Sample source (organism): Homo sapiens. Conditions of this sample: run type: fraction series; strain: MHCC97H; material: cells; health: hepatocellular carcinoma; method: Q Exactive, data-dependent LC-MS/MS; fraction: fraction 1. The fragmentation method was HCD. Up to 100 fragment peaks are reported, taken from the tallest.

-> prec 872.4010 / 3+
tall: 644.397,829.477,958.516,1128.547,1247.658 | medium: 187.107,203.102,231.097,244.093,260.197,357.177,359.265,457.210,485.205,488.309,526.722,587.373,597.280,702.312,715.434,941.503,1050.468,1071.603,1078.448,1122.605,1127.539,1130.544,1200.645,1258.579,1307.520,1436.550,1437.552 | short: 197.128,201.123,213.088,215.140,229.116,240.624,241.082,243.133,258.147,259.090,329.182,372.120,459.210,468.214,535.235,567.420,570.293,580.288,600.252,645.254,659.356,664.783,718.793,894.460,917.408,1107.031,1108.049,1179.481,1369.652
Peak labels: y2 = 260.197 | int(LEN) = 357.177 | y3 = 359.265 | y4 = 488.309 | y5 = 587.373 | y6 = 644.397 | y7 = 715.434 | y8 = 829.477 | y9 = 958.516 | y10 = 1071.603 | y11 = 1200.645
Best match: (+42.01)-SFDSMISTNC(+57.02)TEELENAGVEVLK, 90%
PTMs: acetylation on the N-terminus and carbamidomethylation on C10; Calculated monoisotopic mass: 2614.1778 Da; Mass error: +1.3 ppm; Intensity explained: 34%; Source protein: Glutathione reductase, mitochondrial (GSR, P00390); Location: 269-291; Taxon: Homo sapiens; Measured neutral mass: 2614.181 Da; Order taken from the database: S1-E12, L22-K23